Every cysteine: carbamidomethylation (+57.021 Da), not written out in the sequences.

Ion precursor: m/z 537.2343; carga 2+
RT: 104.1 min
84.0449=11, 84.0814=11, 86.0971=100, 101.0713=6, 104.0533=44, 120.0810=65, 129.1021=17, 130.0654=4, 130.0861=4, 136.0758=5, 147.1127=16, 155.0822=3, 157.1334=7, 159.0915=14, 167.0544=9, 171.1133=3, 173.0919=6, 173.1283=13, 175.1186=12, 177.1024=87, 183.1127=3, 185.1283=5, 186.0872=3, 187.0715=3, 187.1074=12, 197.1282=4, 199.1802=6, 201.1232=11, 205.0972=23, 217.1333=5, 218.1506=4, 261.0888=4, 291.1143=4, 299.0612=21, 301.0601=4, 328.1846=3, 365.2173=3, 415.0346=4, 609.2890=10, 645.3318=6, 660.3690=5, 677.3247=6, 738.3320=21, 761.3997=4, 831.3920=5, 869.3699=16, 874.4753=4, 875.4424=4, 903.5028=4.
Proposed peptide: GFMEEDFAK (99%)
Modified residues: none
Chemical formula: C48H68N10O16S
From protein: Serine hydroxymethyltransferase (THAPS_269942, B5YLQ7)
Position in protein: 446-454
Measured neutral mass: 1072.454 Da
Order not fixed by the main ion series: G1-F2, E5-D6
Labelled peaks: 177.1024 a(2) | 120.0810 immonium F | 104.0533 immonium M | 205.0972 b(2) | 738.3320 y(6) | 129.1021 y(1)-H2O | 869.3699 y(7) | 147.1127 y(1) | 84.0449 immonium E-H2O | 84.0814 immonium K-NH3 | 201.1232 y(2)-NH3 | 609.2890 y(5) | 130.0861 y(1)-NH3 | 261.0888 int ME | 218.1506 y(2) | 365.2173 y(3)

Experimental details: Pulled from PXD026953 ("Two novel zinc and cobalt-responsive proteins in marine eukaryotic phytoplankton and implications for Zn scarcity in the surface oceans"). The sample: organism: Thalassiosira pseudonana; strain: CCMP1335; material: whole cells; treatment: zinc added (no cobalt); time: log phase; medium: EDTA-buffered trace metal seawater medium. Proteins were subjected to digestion with trypsin. Run on Q Exactive.